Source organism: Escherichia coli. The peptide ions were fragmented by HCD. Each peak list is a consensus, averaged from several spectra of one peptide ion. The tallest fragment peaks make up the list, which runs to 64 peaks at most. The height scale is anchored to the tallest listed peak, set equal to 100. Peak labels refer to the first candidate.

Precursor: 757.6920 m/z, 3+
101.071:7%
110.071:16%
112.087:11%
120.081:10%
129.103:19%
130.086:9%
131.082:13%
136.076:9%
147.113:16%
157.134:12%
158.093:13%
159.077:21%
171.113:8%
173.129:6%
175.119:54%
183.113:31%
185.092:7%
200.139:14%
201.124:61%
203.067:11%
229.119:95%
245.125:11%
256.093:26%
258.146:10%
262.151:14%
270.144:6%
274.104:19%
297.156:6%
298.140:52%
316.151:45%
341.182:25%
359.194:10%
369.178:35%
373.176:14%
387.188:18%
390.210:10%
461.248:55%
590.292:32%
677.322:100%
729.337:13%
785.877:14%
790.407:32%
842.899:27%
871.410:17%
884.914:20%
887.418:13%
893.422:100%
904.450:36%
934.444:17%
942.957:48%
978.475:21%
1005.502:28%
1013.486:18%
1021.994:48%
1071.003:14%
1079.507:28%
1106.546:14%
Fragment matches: 175.119 (y1 +R), 262.151 (y2 +S), 390.210 (y3 +Q), 461.248 (y4 +A), 590.292 (y5 +E), 677.322 (y6 +S), 790.407 (y7 +L), 904.450 (y8 +N), 1005.502 (y9 +T), 1106.546 (y10 +T), 158.093 (y1-NH3), 245.125 (y2-NH3), 887.418 (y8-NH3), 101.071 (Imm-Q), 112.087 (Imm-R-NH3)
Sequence: LDSAIANLNNTTTNLSEAQSR + a potassium ion in place of a proton (+37.956 Da) (site open)
ID confidence: firm